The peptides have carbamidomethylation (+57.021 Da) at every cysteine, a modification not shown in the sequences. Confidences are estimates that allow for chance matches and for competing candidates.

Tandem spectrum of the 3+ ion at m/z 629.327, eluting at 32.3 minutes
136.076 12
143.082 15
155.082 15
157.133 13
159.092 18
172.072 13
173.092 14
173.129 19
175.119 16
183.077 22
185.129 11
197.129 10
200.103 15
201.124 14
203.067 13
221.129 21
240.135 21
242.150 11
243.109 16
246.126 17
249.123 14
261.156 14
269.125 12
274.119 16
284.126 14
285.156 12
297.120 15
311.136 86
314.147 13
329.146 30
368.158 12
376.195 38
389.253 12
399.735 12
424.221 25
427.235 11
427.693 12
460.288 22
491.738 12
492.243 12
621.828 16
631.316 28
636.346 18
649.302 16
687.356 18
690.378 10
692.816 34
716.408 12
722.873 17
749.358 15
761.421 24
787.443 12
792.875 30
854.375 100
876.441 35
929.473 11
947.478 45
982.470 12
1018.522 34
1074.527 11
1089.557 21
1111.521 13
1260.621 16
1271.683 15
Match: EAQLALGNAAADATEAKNK [almost certain, 99%]
PTMs: none
Calculated mass: 1884.9541 Da
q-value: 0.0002
Measured neutral mass: 1884.959 Da
Stretches of unproven order: E1-Q3, G7-N8, T14-E15, N18-K19
Annotation:
a2 173.092
b2-H2O 183.077
int(ALG) 242.150
int(GNA) 243.109
y2 261.156
int(LGN) 285.156
b3-H2O 311.136
int(GNAA) 314.147
b3 329.146
y3 389.253
b4-H2O 424.221
y4 460.288
y14++ 687.356
y6 690.378
y15++ 722.873
y7 761.421
y8 876.441
y9-H2O 929.473
y9 947.478
y10 1018.522
y11 1089.557
y13 1260.621

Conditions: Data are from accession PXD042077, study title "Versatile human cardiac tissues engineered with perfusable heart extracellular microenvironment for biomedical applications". This sample is of Sus scrofa domesticus origin. Sample details: material: decellularized heart extracellular matrix hydrogel. The digest was prepared with trypsin. The spectra come from Q Exactive HF, and fragmentation was by HCD.